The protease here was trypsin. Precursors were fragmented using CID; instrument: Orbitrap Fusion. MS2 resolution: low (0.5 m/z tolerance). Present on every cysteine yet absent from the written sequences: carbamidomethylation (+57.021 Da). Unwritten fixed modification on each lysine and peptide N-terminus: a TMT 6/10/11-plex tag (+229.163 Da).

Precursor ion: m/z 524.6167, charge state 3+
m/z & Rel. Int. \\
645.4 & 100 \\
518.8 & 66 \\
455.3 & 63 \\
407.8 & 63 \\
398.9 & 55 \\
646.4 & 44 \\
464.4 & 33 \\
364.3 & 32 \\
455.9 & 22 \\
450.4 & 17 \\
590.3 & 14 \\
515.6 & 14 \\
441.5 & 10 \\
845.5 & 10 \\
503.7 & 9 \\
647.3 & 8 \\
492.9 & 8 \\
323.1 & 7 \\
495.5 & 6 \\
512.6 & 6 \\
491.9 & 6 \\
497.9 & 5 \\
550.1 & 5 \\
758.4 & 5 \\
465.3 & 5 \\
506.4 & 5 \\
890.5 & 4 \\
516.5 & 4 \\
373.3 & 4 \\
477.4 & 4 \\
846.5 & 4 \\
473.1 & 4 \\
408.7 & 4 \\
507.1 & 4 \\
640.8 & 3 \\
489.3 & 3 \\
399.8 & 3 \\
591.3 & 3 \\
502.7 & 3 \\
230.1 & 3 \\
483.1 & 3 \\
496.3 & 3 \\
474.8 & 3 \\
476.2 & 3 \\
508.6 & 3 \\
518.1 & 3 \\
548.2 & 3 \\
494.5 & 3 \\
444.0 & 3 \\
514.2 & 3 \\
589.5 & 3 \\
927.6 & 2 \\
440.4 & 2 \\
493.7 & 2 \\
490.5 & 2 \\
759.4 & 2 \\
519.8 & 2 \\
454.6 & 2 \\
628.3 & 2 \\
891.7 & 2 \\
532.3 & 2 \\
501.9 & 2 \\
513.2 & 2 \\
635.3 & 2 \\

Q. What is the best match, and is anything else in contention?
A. SSSVHSIPSTANR
Probability correct: 99%

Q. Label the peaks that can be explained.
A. 364.3 b5++, 398.9 b6-H2O++, 407.8 b6++, 455.3 b7-H2O++, 464.4 b7++, 491.9 y9++, 503.7 b8-H2O++, 518.8 parent-H2O+++, 548.2 y5, 590.3 b4, 591.3 b4 M+1, 645.4 y6, 646.4 y6 M+1, 758.4 y7, 759.4 y7 M+1, 845.5 y8, 846.5 y8 M+1, 927.6 b7

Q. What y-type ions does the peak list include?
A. y5, y6, y7, y8 and y9.